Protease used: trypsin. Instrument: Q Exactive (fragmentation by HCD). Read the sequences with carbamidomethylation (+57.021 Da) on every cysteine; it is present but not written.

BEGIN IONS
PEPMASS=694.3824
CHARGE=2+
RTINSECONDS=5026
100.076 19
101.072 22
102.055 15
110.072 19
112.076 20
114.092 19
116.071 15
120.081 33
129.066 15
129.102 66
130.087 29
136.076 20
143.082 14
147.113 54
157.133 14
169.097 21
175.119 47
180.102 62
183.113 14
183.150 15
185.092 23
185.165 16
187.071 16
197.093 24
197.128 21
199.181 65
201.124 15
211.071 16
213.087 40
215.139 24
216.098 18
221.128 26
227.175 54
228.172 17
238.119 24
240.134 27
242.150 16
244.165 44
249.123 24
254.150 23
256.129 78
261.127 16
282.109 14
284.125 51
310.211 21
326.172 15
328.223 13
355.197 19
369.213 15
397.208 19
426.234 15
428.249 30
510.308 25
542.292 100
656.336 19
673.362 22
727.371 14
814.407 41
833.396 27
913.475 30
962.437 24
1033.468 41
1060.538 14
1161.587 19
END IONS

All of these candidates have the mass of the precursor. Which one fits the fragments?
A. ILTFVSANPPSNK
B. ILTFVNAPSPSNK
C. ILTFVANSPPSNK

(A)
b and y ions with a match: 10 for A, 7 for B and 8 for C.

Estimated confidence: 99%
Peak labels:
ion	m/z
immonium F	120.081
y1-H2O	129.102
y1-NH3	130.087
y1	147.113
a2	199.181
b2	227.175
b3-H2O	310.211
b3	328.223
y5	542.292
y6	656.336
y7	727.371
y8	814.407
y9	913.475
y10	1060.538
y11	1161.587